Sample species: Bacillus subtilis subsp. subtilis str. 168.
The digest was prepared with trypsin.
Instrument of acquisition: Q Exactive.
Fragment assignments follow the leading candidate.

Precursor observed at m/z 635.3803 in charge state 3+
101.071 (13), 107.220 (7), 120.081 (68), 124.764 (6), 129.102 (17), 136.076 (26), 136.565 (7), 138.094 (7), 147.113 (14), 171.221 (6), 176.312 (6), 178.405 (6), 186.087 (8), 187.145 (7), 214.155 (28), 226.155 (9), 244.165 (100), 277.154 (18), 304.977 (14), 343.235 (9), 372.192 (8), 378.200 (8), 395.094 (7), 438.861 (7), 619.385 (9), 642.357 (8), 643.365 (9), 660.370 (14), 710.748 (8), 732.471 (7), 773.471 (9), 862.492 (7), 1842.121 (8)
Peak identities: y1 +K (147.113) | y2 +P (244.165) | y3 +V (343.235) | y5 +YI (619.385) | y6 +L (732.471) | b6 (660.370) | y1-18 (129.102) | y2-18 (226.155) | b3-17 (372.192) | b6-18 (642.357) | a1 (101.071) | a2 (214.155) | int. GQ (186.087) | int. LY (277.154) | imm. F (120.081) | imm. Y (136.076)
Best candidate: QIFASLLLGQTLYIVPK [90%]
Modifications: none | Chemical formula: C92H150N20O23 | Calculated mass: 1903.1183 Da | Mass error: +0.4 ppm | Bonds covered: 6 of 16 | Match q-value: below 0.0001 | Taxon: Bacillus subtilis | Precursor neutral mass: 1903.119 Da